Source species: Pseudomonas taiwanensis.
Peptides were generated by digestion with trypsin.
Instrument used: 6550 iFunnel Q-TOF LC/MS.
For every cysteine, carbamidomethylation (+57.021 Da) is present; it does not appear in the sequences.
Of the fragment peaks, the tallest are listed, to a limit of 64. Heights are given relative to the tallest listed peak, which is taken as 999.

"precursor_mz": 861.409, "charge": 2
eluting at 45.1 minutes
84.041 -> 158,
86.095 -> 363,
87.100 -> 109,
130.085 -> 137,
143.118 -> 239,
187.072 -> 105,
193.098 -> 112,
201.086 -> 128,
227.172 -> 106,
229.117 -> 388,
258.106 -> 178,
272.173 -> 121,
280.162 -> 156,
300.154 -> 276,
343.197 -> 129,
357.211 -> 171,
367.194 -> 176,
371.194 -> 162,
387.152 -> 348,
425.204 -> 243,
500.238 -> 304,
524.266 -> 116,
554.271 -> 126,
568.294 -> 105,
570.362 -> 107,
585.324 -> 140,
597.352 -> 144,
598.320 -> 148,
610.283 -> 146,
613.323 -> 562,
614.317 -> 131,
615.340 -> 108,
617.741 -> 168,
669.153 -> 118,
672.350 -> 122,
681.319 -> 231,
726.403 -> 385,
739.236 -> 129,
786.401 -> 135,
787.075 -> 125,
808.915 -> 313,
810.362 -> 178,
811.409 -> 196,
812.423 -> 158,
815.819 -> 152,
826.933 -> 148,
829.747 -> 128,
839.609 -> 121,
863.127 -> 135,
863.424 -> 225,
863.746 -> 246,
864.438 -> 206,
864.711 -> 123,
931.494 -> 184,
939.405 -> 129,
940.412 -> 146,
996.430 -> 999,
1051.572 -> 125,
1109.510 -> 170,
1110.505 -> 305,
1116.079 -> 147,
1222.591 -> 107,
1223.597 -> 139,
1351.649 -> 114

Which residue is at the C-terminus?
Lysine [K].

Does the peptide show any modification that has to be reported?
Nope.

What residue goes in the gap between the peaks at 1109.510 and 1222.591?
They sit 113.081 apart, and that matches leucine or isoleucine (L/I) (residue mass 113.084).

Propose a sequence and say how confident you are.
LDAAELLGEEAGQYDK
Probability correct: 99%
Other possibilities: none in contention

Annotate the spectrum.
86.095 is imm. L/I; 130.085 is y_1-NH3+; 229.117 is b_2+; 258.106 is DAA internal; 300.154 is b_3+; 343.197 is a_4+; 371.194 is b_4+; 387.152 is DAAE internal; 425.204 is y_3+; 500.238 is b_5+; 585.324 is a_6+; 610.283 is y_5+; 613.323 is b_6+; 681.319 is y_6+; 726.403 is b_7+; 810.362 is y_7+; 939.405 is y_8+; 940.412 is y_8+ 13C; 996.430 is y_9+; 1109.510 is y_10+; 1222.591 is y_11+; 1223.597 is y_11+ 13C; 1351.649 is y_12+

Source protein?
Isoleucine--tRNA ligase (ileS, A0ABR6V7T1), residues 514 to 529.